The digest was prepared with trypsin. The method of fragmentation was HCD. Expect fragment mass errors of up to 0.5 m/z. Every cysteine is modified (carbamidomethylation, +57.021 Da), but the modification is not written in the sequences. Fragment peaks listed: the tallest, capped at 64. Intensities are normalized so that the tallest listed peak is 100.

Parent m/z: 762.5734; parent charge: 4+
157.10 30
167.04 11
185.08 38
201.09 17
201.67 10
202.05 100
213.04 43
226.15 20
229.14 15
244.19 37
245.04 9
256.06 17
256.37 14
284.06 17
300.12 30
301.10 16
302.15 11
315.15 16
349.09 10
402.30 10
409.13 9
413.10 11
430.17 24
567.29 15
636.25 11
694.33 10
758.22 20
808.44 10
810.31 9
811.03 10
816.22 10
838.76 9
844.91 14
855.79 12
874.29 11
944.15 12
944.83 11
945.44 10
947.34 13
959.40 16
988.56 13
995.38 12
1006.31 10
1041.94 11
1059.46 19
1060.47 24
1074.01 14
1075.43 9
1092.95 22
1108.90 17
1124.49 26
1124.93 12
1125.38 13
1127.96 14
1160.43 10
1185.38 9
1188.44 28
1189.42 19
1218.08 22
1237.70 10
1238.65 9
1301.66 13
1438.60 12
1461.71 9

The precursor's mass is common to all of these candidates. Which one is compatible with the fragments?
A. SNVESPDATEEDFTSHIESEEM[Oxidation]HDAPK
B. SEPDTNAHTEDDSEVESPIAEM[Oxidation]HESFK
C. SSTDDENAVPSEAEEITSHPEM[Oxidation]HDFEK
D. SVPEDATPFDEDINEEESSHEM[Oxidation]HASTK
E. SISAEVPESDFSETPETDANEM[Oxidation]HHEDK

A, that is, SNVESPDATEEDFTSHIESEEM[Oxidation]HDAPK.

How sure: 99%
Ions assigned: b2-NH3 185.08, b2 202.05, y2-H2O 226.15, y2 244.19, b3-NH3 or y5^2 284.06, y3 315.15, b4-NH3 or y4-NH3 413.10, y4 or b4 430.17, y5 567.29, prec-H2O^4 758.22, b16^2 874.29, y16^2 944.83, b18^2 995.38, y9 1059.46, y18^2 1074.01, y19^2 1124.49, y20^2 1160.43, y10 1188.44, y10+i 1189.42, y11 1301.66, y12 1438.60